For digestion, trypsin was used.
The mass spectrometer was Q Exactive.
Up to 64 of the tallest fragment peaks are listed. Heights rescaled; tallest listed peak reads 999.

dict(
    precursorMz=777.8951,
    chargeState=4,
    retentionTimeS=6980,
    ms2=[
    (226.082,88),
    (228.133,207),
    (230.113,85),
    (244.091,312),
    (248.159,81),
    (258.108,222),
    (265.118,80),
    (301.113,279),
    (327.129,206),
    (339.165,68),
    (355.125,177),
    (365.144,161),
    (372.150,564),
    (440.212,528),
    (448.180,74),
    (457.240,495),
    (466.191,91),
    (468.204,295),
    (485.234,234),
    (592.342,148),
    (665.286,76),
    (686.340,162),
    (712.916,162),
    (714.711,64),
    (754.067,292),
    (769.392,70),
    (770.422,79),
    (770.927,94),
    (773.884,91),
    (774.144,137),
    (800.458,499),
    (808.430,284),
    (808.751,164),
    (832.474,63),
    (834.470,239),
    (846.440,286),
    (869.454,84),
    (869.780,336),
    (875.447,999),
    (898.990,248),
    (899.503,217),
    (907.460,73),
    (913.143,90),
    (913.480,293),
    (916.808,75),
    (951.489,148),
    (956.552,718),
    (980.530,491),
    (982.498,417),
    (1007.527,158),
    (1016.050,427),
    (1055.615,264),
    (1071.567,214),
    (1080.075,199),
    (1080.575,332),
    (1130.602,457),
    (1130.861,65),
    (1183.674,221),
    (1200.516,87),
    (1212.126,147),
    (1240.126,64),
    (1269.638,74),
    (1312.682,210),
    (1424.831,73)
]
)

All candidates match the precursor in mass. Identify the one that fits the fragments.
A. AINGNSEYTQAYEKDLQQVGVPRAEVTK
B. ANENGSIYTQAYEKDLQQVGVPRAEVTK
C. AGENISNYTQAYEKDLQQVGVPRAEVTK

The peptide is AGENISNYTQAYEKDLQQVGVPRAEVTK (C).

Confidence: 99%
Fragment assignments: 226.082 is EN-H2O internal, 228.133 is NI internal, 230.113 is a3+, 244.091 is EN internal, 248.159 is y2+, 258.108 is b3+, 265.118 is YT internal, 301.113 is GEN internal, 355.125 is b4-NH3+, 365.144 is SNY internal, 372.150 is b4+, 457.240 is a5+, 466.191 is SNYT internal, 468.204 is b5-NH3+, 485.234 is b5+, 592.342 is y11++, 712.916 is y13++, 754.067 is y20+++, 770.422 is y14++, 770.927 is y14++ 13C, 800.458 is y7+, 808.430 is y21+++, 834.470 is y15++, 846.440 is y22+++, 875.447 is y23+++, 898.990 is y16++, 913.143 is y24+++, 956.552 is y9+, 980.530 is y17++, 1007.527 is y18-NH3++, 1016.050 is y18++, 1055.615 is y10+, 1071.567 is y19-NH3++, 1080.075 is y19++, 1080.575 is y19++ 13C, 1130.602 is y20++, 1183.674 is y11+, 1212.126 is y21++, 1312.682 is y23++, 1424.831 is y13+